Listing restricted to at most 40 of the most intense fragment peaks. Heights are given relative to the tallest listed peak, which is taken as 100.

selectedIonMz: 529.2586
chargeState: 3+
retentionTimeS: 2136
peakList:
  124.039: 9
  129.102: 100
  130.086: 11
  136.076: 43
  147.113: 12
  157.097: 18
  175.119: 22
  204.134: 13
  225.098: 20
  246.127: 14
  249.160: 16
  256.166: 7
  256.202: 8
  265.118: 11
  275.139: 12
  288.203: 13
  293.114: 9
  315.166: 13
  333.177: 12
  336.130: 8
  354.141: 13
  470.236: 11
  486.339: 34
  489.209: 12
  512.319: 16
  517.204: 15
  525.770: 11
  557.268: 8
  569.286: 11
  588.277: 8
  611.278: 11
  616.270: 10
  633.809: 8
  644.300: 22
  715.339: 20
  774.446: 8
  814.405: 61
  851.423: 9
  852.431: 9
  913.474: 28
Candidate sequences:
1. [Carbamyl]-IYESHVGISSHEGK (secure, 99%)
Modifications: carbamylation on the N-terminus
Elemental formula: C68H104N20O24
Intensity explained: 69%
Source protein: 1,4-alpha-glucan-branching enzyme (GBE1, Q04446)
Position in protein: 199-212
Identified fragments: 129.102 -> a1, 130.086 -> y1-NH3, 136.076 -> imm Y, 147.113 -> y1, 157.097 -> b1, 204.134 -> y2, 225.098 -> SH internal, 265.118 -> YE-CO internal, 293.114 -> YE internal, 315.166 -> y3-H2O, 333.177 -> y3, 336.130 -> ESH-H2O internal, 354.141 -> ESH internal, 470.236 -> y4, 517.204 -> YESH internal, 525.770 -> y10^2, 557.268 -> y5, 569.286 -> y11^2, 633.809 -> y12^2, 644.300 -> y6, 715.339 -> y13^2, 814.405 -> y8, 913.474 -> y9

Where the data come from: Material from Homo sapiens was analysed. Recorded for this sample: clinical group: histologically normal; time: adult; material: CD4+ T cells; extract: basic reversed-phase peptide fractionation; method: basic reversed-phase fractionation, LTQ Orbitrap Elite; fraction: 14. Digestion: trypsin. Note that fragmentation was by HCD.